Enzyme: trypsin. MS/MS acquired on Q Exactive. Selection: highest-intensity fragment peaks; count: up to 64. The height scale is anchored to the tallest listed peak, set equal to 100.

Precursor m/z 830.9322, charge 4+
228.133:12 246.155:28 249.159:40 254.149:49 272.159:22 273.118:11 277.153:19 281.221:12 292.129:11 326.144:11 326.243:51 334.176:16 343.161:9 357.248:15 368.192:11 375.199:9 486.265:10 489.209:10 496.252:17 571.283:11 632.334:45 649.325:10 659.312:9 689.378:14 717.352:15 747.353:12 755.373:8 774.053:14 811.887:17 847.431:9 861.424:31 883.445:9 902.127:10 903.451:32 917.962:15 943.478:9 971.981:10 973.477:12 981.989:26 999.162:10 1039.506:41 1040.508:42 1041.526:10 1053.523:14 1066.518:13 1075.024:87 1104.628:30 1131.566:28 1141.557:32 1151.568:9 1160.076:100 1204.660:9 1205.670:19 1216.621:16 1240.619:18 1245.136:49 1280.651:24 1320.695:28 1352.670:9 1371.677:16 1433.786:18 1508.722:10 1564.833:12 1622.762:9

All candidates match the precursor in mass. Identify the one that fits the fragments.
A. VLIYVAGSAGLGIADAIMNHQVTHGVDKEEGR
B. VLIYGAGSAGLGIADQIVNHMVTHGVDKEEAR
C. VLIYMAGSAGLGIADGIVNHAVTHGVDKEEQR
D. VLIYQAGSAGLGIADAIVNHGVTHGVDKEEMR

B, namely VLIYGAGSAGLGIADQIVNHMVTHGVDKEEAR. Matching b and y ions: 4 for A, 27 for B, 4 for C and 6 for D.

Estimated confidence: firm, 99%
Annotated peaks:
  228.133 GLG internal
  246.155 y(2)
  249.159 IY-CO internal
  273.118 GAGS internal
  277.153 IY internal
  292.129 YGA internal
  326.243 b(3)
  334.176 IYG internal
  375.199 y(3)
  571.283 y(10)++
  632.334 y(5)
  747.353 y(6)
  811.887 y(14)++
  861.424 y(15)++
  902.127 y(26)+++
  903.451 y(8)
  917.962 y(16)++
  973.477 y(17)-NH3++
  981.989 y(17)++
  999.162 y(29)+++
  1039.506 y(18)++
  1040.508 y(9)
  1066.518 y(19)-NH3++
  1075.024 y(19)++
  1131.566 y(20)++
  1141.557 y(10)
  1151.568 y(21)-NH3++
  1160.076 y(21)++
  1216.621 y(22)++
  1240.619 y(11)
  1245.136 y(23)++
  1280.651 y(24)++
  1352.670 y(26)++
  1371.677 y(12)
  1508.722 y(13)
  1622.762 y(14)